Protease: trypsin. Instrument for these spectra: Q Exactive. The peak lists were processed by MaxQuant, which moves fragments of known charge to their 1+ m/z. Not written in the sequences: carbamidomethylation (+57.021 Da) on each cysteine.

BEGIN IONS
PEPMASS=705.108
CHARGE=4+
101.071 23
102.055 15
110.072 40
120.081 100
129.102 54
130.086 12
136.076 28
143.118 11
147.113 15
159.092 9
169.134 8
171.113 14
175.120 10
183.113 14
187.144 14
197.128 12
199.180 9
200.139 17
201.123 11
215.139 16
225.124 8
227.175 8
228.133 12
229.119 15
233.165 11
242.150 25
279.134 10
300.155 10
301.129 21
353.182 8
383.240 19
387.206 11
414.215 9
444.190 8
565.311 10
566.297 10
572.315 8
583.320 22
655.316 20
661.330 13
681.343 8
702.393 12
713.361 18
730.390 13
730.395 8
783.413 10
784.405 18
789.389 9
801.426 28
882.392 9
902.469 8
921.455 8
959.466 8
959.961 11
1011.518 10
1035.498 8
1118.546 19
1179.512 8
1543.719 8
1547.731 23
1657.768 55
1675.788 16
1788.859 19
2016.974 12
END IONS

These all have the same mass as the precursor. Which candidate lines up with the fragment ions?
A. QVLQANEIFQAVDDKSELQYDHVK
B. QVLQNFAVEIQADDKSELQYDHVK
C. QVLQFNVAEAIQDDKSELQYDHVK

Option B: QVLQNFAVEIQADDKSELQYDHVK. Per candidate, the matched b and y ions number 9 for A, 16 for B and 11 for C.

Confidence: near certain, 99%
Explained peaks: a1 = 101.071, immonium E = 102.055, immonium H = 110.072, immonium F = 120.081, y1-H2O = 129.102, y1-NH3 = 130.086, immonium Y = 136.076, AV-CO internal = 143.118, y1 = 147.113, AV internal = 171.113, a2 = 200.139, VE-CO internal = 201.123, b2 = 228.133, VE internal = 229.119, LQ internal = 242.150, AVE internal = 300.155, y3 = 383.240, b5-H2O = 565.311, b5-NH3 = 566.297, b5 = 583.320, y5 = 661.330, y11++ = 681.343, a6 = 702.393, b6-NH3 = 713.361, b6 = 730.390, b7-H2O = 783.413, b7-NH3 = 784.405, y6 = 789.389, b7 = 801.426, y7 = 902.469, y16++ = 959.466, y16++ M+1 = 959.961, b9-H2O = 1011.518, y18-H2O++ = 1035.498, y9 = 1118.546, y13 = 1547.731, y14-H2O = 1657.768, y14 = 1675.788, y15 = 1788.859, y17 = 2016.974